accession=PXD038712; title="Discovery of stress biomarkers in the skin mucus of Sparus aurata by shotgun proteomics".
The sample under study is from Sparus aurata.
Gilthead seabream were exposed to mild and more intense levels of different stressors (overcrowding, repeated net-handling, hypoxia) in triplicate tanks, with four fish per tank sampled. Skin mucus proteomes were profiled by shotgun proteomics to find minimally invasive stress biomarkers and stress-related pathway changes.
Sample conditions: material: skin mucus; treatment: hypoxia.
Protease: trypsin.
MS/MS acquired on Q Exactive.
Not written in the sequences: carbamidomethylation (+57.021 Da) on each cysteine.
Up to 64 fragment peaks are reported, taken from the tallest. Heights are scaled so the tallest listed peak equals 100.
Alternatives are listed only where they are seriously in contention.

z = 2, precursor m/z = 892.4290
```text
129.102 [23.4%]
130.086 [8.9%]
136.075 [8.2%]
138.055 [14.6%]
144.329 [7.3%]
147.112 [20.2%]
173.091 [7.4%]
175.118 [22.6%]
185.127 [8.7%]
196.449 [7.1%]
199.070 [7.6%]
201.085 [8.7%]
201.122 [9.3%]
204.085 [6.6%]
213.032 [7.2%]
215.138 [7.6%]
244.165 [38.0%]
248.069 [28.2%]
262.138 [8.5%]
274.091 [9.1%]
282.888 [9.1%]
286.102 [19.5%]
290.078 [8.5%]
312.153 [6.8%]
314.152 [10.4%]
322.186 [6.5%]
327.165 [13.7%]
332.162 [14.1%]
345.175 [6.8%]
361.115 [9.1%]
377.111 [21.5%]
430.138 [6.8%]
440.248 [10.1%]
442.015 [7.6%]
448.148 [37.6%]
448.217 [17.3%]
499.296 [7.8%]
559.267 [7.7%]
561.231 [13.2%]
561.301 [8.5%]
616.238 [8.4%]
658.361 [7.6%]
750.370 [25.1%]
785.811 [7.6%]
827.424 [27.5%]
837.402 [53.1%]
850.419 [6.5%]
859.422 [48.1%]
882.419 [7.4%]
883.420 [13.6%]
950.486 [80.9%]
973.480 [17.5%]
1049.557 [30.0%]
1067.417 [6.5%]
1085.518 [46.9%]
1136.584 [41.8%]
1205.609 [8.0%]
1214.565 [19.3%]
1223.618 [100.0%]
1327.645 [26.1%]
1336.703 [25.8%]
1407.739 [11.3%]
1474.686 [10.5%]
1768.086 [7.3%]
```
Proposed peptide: SCEALSSVLSSQSSSVR
Estimated probability: 0.99
Other possibilities: n/a
Modifications: only the fixed ones
Molecular formula: C70H122N22O30S
Calculated mass: 1782.8418 Da
Bonds covered: 10 of 16
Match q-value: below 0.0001
Order not fixed by the main ion series: S1-C2, S11-V16
Peaks accounted for:
175.12,y1
185.13,internal AL
201.09,internal EA
201.12,internal LS
248.07,b2
290.08,internal CE
361.12,internal CEA
377.11,b3
430.14,b4-H2O
448.15,b4
561.23,b5
750.37,y7
837.40,y8
883.42,prec-H2O++
950.49,y9
1049.56,y10
1136.58,y11
1205.61,y12-H2O
1223.62,y12
1336.70,y13
1407.74,y14
Looks chimeric with: ATATIIEPTGESDNPLR, charge 2, m/z 892.96; its peaks: b2 173.09, b4 345.18, y4 499.30, y10 1085.52, y11 1214.57, y12 1327.65